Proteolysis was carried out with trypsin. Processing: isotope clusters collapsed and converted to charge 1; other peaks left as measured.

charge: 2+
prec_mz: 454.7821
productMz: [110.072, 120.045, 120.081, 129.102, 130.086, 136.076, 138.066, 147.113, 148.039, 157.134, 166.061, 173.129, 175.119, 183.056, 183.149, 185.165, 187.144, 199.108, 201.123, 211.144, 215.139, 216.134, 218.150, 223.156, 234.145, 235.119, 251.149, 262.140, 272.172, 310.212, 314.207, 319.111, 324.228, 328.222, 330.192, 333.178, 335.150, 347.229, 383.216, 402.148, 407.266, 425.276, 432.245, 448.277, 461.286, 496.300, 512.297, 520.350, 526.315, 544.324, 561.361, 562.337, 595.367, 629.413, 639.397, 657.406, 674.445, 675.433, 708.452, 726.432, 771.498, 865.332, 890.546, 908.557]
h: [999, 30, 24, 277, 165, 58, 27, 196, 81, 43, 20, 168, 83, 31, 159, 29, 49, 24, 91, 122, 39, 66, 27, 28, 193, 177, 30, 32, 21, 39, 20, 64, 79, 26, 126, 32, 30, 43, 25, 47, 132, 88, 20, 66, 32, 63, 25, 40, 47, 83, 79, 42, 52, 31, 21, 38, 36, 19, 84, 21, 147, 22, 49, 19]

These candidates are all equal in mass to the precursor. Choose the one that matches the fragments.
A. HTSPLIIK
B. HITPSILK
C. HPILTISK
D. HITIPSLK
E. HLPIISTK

Answer: C (HPILTISK). Totals of matched b and y ions: 2 for A, 3 for B, 10 for C, 5 for D and 6 for E.

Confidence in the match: 0.99
Assignments:
- imm H, 110.072
- y1-H2O, 129.102
- y1-NH3, 130.086
- y1, 147.113
- internal-IS-CO, 173.129
- internal-PI-CO, 183.149
- internal-LT-CO, 187.144
- internal-IS, 201.123
- internal-PI, 211.144
- internal-LT, 215.139
- y2-H2O, 216.134
- y2, 234.145
- b2, 235.119
- internal-ILT-H2O, 310.212
- internal-PIL, 324.228
- internal-ILT, 328.222
- b3-H2O, 330.192
- y3, 347.229
- internal-PILT, 425.276
- y4, 448.277
- b4, 461.286
- b5-H2O, 544.324
- y5, 561.361
- b5, 562.337
- b6-H2O, 657.406
- y6, 674.445
- y7, 771.498
- p, 908.557